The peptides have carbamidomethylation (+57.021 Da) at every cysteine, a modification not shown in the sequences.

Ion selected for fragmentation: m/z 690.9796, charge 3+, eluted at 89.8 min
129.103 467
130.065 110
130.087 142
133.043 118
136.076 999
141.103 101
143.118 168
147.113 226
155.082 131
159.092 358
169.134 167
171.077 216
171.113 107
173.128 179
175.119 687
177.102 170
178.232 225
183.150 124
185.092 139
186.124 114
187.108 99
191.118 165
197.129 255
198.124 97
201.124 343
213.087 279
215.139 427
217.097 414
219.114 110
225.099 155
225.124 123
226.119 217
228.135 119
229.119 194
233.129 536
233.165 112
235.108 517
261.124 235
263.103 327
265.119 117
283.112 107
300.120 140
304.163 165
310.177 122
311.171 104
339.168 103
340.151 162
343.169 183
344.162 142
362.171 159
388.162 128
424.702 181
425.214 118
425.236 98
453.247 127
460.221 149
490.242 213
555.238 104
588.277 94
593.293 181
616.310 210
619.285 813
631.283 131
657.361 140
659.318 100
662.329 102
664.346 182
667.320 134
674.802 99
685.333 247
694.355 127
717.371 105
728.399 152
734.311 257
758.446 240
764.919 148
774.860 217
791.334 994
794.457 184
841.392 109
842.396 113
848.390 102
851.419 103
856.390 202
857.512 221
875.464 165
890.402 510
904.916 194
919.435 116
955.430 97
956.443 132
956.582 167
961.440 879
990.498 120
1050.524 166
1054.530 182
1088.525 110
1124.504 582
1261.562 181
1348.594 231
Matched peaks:
- y1, 175.12
- y2, 304.16
- y3, 490.24
- y4, 619.29
- y5, 734.31
- y6, 791.33
- y7, 890.40
- y8, 961.44
- y9, 1124.50
- y10, 1261.56
- y10++, 631.28
- y11, 1348.59
- y11++, 674.80
- y13++, 774.86
- y14++, 856.39
- y15++, 904.92
- b2, 263.10
- a2, 235.11
- int AVG, 228.14
- int PYT-H2O, 344.16
- int PYT, 362.17
- int SHY, 388.16
- int TVSH, 425.21
- int PYTVSH, 685.33
- imm. Y, 136.08
- imm. W, 159.09
ID: FDPYTVSHYAVGDEWER
Conf.: very strong
Other possibilities: none in contention
Elemental formula: C95H127N23O30 | Precursor error: +2.4 ppm | Intensity explained: 43% | Bond coverage: 14 of 16 | Observed mass: 2069.917 Da | Termini: one end was not made by the enzyme

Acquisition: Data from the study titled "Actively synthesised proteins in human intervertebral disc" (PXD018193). The analysed material came from Homo sapiens. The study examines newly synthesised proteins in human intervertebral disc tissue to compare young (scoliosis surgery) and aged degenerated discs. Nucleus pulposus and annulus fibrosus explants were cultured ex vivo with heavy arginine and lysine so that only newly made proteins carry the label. Conditions of this sample: material: nucleus pulposus; treatment: ex vivo explant culture with heavy arginine and lysine in hypoxia (1% oxygen); time: 7 days; medium: arginine- and lysine-free alpha-MEM with 10% dialysed FBS, Arg6 and Lys4. The protease here was trypsin. Spectra from Orbitrap Fusion Lumos, fragmentation method HCD.